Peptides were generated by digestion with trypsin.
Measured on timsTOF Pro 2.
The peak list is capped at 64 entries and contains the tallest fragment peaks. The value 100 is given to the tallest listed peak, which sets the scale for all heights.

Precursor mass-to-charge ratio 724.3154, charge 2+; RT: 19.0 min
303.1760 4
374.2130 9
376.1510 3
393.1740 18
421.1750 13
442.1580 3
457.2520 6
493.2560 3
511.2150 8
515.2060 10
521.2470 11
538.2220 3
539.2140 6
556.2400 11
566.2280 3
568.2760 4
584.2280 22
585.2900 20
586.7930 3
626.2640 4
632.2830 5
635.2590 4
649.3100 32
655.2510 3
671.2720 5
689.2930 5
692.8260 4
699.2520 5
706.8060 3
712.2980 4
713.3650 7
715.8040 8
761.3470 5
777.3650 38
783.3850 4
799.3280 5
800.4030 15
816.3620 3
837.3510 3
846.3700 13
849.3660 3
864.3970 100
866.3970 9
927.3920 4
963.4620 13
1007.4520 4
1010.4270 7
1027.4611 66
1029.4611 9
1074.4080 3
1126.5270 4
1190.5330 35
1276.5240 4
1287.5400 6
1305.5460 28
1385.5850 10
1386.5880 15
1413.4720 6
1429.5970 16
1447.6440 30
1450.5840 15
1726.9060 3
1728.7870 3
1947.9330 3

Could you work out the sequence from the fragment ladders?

The precursor m/z of 724.3154 at charge 2+ translates to a neutral mass of 1446.616 Da.

From the C-terminus, the y series, with water plus one proton (19.018) as its origin:
y2 303.1760: +284.1582 = a mass that would fit Q + R
y3 374.2130: +71.0370 = A
y4 521.2470: +147.0340 = M(+15.99)
y5 649.3100: +128.0630 = Q
y6 777.3650: +128.0550 = Q
y7 864.3970: +87.0320 = S
y8 1027.4611: +163.0641 = Y
y9 1190.5330: +163.0719 = Y
y10 1305.5460: +115.0130 = D
Between the last y ion and the whole peptide (MH+): 142.08 = maybe A + A

b-ion ladder, read starting at the N-terminus, from a single proton (1.007):
b? 421.1750: +420.1677 = a gap that this step does not resolve
b? 584.2280: +163.0530 = Y
b? 671.2720: +87.0440 = S
b? 799.3280: +128.0560 = Q
b? 927.3920: +128.0640 = Q
b? 1074.4080: +147.0160 = M(+15.99)
From the last b ion to the whole peptide (MH+ - H2O): 355.20 = a gap that this step does not resolve

Reading, N- to C-terminus: <gap 142.08>DYYSQQM[Oxidation]A<gap 284.1582> (unresolved stretches are given as masses).

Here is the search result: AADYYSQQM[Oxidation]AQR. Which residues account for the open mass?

The gap of 142.08 is AA, calculated 142.074.
The gap of 284.1582 is QR, calculated 284.160.
Peptide mass: 1446.620 Da (calculated).

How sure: 0.99
What each peak is:
m/z 303.1760: y2
m/z 374.2130: y3
m/z 393.1740: a4
m/z 421.1750: b4
m/z 442.1580: internal DYY
m/z 457.2520: y4-CH4SO
m/z 521.2470: y4
m/z 556.2400: a5
m/z 566.2280: b5-H2O
m/z 584.2280: b5
m/z 632.2830: y5-NH3
m/z 649.3100: y5
m/z 671.2720: b6
m/z 713.3650: y6-CH4SO
m/z 715.8040: parent-NH3++
m/z 777.3650: y6
m/z 799.3280: b7
m/z 800.4030: y7-CH4SO
m/z 864.3970: y7
m/z 927.3920: b8
m/z 963.4620: y8-CH4SO
m/z 1010.4270: y8-NH3
m/z 1027.4611: y8
m/z 1074.4080: b9
m/z 1126.5270: y9-CH4SO
m/z 1190.5330: y9
m/z 1287.5400: y10-H2O
m/z 1305.5460: y10